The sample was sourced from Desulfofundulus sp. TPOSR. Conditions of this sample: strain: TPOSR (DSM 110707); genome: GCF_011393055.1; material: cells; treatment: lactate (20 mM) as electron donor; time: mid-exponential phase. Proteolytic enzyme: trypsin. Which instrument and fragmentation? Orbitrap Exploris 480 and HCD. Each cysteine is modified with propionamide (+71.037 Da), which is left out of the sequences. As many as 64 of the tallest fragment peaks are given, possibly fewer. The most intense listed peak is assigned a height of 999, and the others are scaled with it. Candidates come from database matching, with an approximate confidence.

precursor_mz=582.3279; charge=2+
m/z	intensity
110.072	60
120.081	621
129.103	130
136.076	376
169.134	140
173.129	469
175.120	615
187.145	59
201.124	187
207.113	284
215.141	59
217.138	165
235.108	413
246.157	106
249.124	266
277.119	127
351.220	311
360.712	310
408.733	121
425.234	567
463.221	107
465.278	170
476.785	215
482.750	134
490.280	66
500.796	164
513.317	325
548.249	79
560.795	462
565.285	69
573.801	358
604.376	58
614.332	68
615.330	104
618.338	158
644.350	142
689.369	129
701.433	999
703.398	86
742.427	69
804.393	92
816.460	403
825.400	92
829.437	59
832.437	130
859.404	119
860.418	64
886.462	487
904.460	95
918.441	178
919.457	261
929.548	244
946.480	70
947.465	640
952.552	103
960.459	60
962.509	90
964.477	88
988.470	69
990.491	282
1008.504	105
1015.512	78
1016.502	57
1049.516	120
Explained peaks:
701.433: y_6
175.120: y_1
235.108: b_2
816.460: y_7
136.076: imm. Y
351.220: y_6 2+
207.113: a_2
929.548: y_8
465.278: y_8 2+
500.796: y_9 2+
408.733: y_7 2+
463.221: b_4
604.376: y_5
Sequence: YAIDPSKITR, 0.99
Modifications: none; Chemical formula: C52H86N14O16; Mass error: +5.7 ppm; Explained intensity: 32%; Backbone bonds with an ion: 6 of 9; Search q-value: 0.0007; Neutral mass: 1162.641 Da; Order not fixed by the main ion series: S6-T9